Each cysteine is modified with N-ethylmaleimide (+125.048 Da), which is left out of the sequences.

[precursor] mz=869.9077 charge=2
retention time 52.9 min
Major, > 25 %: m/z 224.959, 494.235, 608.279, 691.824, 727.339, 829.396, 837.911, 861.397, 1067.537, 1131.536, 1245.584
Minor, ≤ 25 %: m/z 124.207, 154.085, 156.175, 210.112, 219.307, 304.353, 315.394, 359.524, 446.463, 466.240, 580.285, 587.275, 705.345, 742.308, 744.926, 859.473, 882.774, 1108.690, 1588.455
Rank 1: GVEAHNPNAYVM[+15.9949]HAGR
Estimated probability: 0.90
Molecular formula: C73H111N25O23S
Monoisotopic mass: 1737.8005 Da
Protein: Tripeptidyl-peptidase 2 (TppII, Q9V6K1)
Ion assignments: 837.911 parent-CH4SO++ | 608.279 b6 | 1131.536 y10 | 1245.584 y11 | 1067.537 y10-CH4SO | 691.824 y12++ | 494.235 b5 | 727.339 y13++ | 861.397 parent-NH3++ | 580.285 a6 | 466.240 a5 | 705.345 b7 | 587.275 y5

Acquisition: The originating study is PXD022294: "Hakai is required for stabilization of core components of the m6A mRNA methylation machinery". Organism: Drosophila melanogaster. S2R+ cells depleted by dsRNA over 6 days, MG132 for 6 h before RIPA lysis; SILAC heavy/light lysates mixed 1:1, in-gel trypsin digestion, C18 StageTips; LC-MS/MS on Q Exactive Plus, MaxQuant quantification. Protease for the digest: trypsin. Instrument = Q Exactive Plus; fragmentation = HCD.